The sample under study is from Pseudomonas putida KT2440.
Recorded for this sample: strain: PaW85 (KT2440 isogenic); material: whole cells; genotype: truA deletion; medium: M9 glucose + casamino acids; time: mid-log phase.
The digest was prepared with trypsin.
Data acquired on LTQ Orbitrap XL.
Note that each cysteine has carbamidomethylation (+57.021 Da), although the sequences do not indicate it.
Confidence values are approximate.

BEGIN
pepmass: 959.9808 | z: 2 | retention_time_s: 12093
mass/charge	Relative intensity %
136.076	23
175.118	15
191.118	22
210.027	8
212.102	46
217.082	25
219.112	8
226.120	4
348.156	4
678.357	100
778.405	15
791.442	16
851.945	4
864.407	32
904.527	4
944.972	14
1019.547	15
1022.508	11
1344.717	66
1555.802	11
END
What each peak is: 136.076 imm. Y, 175.118 y1, 212.102 int PN, 217.082 b2, 678.357 y6, 778.405 y14^2, 791.442 y7, 851.945 y15^2, 904.527 y8, 1019.547 y9, 1344.717 y12, 1555.802 y14
Matches:
#1 SEFPNPDLDLLPGSYVR [0.99]
PTMs: none | Formula: C87H131N21O28 | Intensity explained: 77% | From protein: Multidrug efflux RND membrane fusion protein (PP_3455, Q88HA5) | Residues: 279-295 | Species: Pseudomonas putida | Precursor neutral mass: 1917.947 Da | Stretches of unproven order: S1-E2, P4-N5, P6-L8, P12-V16